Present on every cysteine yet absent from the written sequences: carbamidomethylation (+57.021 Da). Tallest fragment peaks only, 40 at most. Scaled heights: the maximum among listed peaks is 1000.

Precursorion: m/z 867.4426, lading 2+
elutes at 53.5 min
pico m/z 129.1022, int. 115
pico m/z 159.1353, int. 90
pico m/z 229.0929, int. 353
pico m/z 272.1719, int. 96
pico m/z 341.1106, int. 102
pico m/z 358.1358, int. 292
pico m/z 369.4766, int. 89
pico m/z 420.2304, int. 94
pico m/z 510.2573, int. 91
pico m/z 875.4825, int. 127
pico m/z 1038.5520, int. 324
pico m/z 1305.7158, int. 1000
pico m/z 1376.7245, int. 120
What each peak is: b2+ = 229.0929; b3-NH3+ = 341.1106; b3+ = 358.1358; y9+ = 1038.5520; y12+ = 1305.7158
Peptide: NNEAPAVYSLATTVQR
Assignment confidence: 0.90
Molecular formula: C74H120N22O26; Theoretical neutral mass: 1732.8744 Da; Mass error: -2.2 ppm; Explained intensity: 72%; Bonds covered: 4 of 15; Measured neutral mass: 1732.871 Da; Order not shown by the fragments: P5-V7, Y8-R16

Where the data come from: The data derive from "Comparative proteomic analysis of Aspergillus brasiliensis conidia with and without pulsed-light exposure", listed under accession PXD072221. The biological source of the sample is Aspergillus brasiliensis CBS 101740. Recorded for this sample: strain: CBS 101740; material: conidia; treatment: pulsed light; dose: 1.24 J/cm2. Digestion enzyme: trypsin. The instrument in this experiment was Q Exactive HF.